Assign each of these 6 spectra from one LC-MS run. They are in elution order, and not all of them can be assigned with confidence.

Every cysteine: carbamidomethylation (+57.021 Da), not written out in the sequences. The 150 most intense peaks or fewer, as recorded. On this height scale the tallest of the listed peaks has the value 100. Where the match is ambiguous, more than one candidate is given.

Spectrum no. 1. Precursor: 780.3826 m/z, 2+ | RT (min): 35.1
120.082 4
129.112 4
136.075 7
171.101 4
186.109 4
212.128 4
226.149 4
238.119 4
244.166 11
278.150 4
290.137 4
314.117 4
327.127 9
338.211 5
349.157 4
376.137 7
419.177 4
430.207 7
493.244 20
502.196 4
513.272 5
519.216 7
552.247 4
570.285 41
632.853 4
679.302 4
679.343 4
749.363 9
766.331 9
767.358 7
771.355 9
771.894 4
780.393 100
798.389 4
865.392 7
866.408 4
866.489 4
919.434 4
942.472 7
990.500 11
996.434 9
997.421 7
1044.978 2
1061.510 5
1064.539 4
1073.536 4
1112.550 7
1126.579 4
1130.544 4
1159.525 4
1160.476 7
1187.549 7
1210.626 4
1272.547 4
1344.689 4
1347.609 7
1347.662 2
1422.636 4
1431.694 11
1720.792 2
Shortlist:
1) VLCGGEQFVPNDPK (fairly confident)
Fragment assignments: 120.082 F immonium, 244.166 y(2), 327.127 internal PND, 430.207 b(4), 570.285 y(5), 1073.536 y(9), 1112.550 y(10)-H2O, 1130.544 y(10), 1187.549 y(11), 1347.609 y(12)

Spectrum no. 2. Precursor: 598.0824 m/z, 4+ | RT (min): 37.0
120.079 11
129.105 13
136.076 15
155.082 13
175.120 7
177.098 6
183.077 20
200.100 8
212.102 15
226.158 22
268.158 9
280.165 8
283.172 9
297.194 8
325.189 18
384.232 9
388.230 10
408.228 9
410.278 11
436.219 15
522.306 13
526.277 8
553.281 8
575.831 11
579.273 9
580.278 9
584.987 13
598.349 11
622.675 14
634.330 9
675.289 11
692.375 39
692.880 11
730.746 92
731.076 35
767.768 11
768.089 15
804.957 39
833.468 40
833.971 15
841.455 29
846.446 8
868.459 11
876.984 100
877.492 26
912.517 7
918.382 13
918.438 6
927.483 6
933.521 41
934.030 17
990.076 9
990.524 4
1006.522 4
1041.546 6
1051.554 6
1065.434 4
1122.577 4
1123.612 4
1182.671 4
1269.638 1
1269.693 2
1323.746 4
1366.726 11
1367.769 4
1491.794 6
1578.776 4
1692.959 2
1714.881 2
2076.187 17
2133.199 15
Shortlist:
1) AQGGPLLSGPKPFAARPTAAASPAR (fairly confident)
Fragment assignments: 120.079 F immonium, 155.082 internal GP, 175.120 y(1), 183.077 b(2)-NH3, 200.100 b(2), 212.102 internal GGP, 226.158 internal PK, 325.189 internal GGPL, 526.277 y(11)-NH3++, 584.987 y(18)+++, 622.675 y(19)+++, 692.375 y(14)++, 692.880 y(14)++ iso1, 730.746 y(23)+++, 731.076 y(23)+++ iso1, 804.957 y(16)++, 833.468 y(17)++, 833.971 y(17)++ iso1, 841.455 y(9), 868.459 y(18)-NH3++, 876.984 y(18)++, 877.492 y(18)++ iso1, 933.521 y(19)++, 934.030 y(19)++ iso1, 990.076 y(20)++, 1051.554 y(11)-NH3, 1269.693 y(13)-NH3, 1366.726 y(14)-NH3, 2076.187 y(21), 2133.199 y(22)

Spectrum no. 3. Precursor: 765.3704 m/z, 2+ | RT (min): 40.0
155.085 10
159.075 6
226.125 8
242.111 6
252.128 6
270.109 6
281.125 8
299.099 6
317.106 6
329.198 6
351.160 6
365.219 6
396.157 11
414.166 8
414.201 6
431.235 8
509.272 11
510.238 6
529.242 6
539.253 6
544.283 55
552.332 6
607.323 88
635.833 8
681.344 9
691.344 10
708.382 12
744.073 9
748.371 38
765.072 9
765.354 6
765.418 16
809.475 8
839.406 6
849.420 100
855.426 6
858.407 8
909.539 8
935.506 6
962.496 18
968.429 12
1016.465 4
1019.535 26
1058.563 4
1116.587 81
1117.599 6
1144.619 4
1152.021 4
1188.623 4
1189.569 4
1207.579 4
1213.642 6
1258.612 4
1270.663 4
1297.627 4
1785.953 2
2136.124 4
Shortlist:
1) SDGGPPGVFVSEPER (fairly confident)
Fragment assignments: 299.099 b(4)-H2O, 317.106 b(4), 396.157 b(5)-H2O, 414.166 b(5), 607.323 y(11)++, 635.833 y(12)++, 962.496 y(8), 1019.535 y(9), 1116.587 y(10), 1117.599 y(10) iso1, 1213.642 y(11), 1270.663 y(12)

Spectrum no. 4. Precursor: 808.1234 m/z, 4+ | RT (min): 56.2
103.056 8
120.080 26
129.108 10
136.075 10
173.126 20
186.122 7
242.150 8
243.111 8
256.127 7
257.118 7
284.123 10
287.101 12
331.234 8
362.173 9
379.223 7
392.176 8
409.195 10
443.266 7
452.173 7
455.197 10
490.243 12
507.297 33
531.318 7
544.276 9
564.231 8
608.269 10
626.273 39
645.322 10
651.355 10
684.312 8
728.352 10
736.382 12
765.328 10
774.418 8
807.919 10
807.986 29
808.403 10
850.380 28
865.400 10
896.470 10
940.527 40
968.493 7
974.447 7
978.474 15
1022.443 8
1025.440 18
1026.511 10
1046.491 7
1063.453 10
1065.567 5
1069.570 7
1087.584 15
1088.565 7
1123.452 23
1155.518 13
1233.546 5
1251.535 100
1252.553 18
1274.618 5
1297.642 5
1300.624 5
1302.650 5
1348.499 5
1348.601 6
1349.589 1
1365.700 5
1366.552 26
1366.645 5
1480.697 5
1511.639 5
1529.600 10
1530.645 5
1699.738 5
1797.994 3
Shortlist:
1) SIGGKPVETAFVDNDGIYDPECENDGRFK (leaning)
2) SLGGKPVETAFVDNDGIYDPECENDGRFK (doubtful)
Fragment assignments, taking the likeliest candidate: 120.080 F immonium, 136.075 Y immonium, 173.126 a(2), 186.122 internal GK, 287.101 internal NDG, 362.173 internal FVD, 443.266 b(5), 507.297 y(4), 626.273 y(10)++, 645.322 internal PVETAF, 736.382 y(6), 765.328 y(12)++, 850.380 y(14)++, 865.400 y(7), 940.527 b(10), 1025.440 y(8), 1063.453 y(18)-NH3++, 1069.570 b(11)-H2O, 1087.584 b(11), 1233.546 y(10)-H2O, 1251.535 y(10), 1366.552 y(11), 1511.639 y(12)-H2O, 1699.738 y(14)

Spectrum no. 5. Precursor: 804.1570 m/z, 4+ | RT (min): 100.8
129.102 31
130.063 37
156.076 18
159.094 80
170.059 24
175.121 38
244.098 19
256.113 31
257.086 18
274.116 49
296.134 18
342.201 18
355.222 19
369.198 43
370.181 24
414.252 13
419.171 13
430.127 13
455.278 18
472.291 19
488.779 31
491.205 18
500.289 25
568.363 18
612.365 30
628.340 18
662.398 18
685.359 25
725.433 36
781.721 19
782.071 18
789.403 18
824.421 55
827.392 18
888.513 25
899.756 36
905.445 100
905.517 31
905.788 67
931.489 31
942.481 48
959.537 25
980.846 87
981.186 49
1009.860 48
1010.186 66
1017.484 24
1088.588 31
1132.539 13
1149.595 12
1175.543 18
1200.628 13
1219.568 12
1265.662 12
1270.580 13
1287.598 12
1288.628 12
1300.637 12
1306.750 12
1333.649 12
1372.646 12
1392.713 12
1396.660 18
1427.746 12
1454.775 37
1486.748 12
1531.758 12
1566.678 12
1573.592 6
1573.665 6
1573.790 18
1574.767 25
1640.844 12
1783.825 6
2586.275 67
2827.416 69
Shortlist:
1) WSLLQDQTTTRSNIDAMFEAYIANLRR (confident)
Fragment assignments: 159.094 W immonium, 175.121 y(1), 274.116 b(2), 369.198 b(3)-H2O, 472.291 a(4), 488.779 y(8)++, 500.289 b(4), 612.365 y(5)-NH3, 628.340 b(5), 725.433 y(6)-NH3, 781.721 y(20)+++, 824.421 y(21)+++, 888.513 y(7)-NH3, 905.445 y(23)+++, 905.517 y(7), 905.788 y(23)+++ iso1, 942.481 y(16)++, 959.537 y(8)-NH3, 980.846 y(25)+++, 981.186 y(25)+++ iso1, 1009.860 y(26)+++, 1010.186 y(26)+++ iso1, 1088.588 y(9)-NH3, 1454.775 y(12), 1531.758 b(13), 2586.275 y(22), 2827.416 y(24)

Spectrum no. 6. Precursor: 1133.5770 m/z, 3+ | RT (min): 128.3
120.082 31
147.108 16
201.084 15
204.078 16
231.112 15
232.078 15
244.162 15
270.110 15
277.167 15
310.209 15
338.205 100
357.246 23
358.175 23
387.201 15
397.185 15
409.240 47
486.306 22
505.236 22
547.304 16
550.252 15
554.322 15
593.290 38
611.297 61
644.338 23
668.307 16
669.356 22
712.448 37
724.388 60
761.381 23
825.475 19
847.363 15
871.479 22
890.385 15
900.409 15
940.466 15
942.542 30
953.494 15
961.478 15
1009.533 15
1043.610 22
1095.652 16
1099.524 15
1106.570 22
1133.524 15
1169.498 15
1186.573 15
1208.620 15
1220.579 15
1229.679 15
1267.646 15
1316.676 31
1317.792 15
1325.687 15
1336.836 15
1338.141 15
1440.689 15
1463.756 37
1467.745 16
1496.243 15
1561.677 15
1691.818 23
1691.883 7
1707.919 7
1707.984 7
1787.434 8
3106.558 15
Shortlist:
1) (pyro)-QILASDLFSSAAFGGKDLMFSDATTELIELPK (fairly confident)
Fragment assignments: 120.082 F immonium, 244.162 y(2), 310.209 a(3), 338.205 b(3), 357.246 y(3), 409.240 b(4), 593.290 b(6)-H2O, 611.297 b(6), 712.448 y(6), 724.388 b(7), 940.466 b(9)-H2O, 942.542 y(8), 1043.610 y(9), 1099.524 b(11)-NH3, 1106.570 y(20)++, 1220.579 b(24)-NH3++, 1229.679 y(11), 1316.676 y(12), 1338.141 y(25)++, 1463.756 y(13), 1691.818 b(17), 1707.919 y(15)

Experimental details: The material is from Cyprinus carpio. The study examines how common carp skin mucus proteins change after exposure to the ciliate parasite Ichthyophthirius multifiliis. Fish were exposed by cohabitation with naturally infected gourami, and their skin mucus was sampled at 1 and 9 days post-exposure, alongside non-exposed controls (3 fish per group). Sample details: material: skin mucus; treatment: non-exposed control; group: non-exposed control. Proteins were proteolysed with trypsin. Source instrument: TripleTOF 5600.